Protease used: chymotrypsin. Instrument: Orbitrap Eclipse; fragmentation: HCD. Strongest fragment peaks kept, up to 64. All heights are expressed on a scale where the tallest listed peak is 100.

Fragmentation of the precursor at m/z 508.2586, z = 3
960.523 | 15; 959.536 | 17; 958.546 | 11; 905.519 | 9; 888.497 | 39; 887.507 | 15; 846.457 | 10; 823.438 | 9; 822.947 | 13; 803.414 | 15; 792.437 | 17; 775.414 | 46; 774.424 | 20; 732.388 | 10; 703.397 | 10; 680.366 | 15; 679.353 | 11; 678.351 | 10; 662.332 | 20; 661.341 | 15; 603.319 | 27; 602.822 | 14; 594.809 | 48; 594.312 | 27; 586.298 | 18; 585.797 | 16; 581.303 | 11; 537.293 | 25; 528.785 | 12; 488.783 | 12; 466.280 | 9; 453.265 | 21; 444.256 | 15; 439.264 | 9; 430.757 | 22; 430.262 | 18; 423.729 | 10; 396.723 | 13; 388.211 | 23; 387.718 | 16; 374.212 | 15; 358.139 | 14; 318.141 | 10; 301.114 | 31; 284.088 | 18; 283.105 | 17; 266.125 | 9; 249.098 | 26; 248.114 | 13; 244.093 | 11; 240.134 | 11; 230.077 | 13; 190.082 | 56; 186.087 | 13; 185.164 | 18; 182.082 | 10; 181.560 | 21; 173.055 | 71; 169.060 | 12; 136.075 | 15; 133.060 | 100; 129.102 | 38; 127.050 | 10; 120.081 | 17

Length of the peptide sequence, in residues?
It has 14 residues.

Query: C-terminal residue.
N, asparagine.

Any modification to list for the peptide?
No, nothing to report.

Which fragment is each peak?
  133.06 y1 +N
  190.08 y2 +G
  318.14 y3 +Q
  266.13 b2 +QH
  679.35 b6
  792.44 b7 +I
  396.72 b7++
  905.52 b8 +I
  453.27 b8++
  488.78 b9++ +A
  603.32 b11++ +ND
  173.06 y2-NH3
  301.11 y3-NH3
  248.11 b2-H2O
  249.10 b2-NH3
  661.34 b6-H2O
  662.33 b6-NH3
  774.42 b7-H2O
  775.41 b7-NH3
  387.72 b7-H2O++
  388.21 b7-NH3++
  887.51 b8-H2O
  888.50 b8-NH3
  444.26 b8-H2O++
  958.55 b9-H2O
  959.54 b9-NH3
  537.29 b10-NH3++
  594.31 b11-H2O++
  594.81 b11-NH3++
  186.09 AN internal
  230.08 ND internal
  244.09 DQ internal
  358.14 NDQ internal

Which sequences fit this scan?
QHGKVEIIANDQGN
P(correct): 99%
Runners-up: none close

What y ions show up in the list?
y1, y2 and y3.

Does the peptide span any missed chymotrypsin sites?
No missed sites.

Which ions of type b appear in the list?
b2, b6, b7, b8, b9 and b11.

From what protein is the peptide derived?
Heat shock-related 70 kDa protein 2 (HSPA2, P54652), residues 23 to 36; the same sequence is also encoded elsewhere (other genes: 3).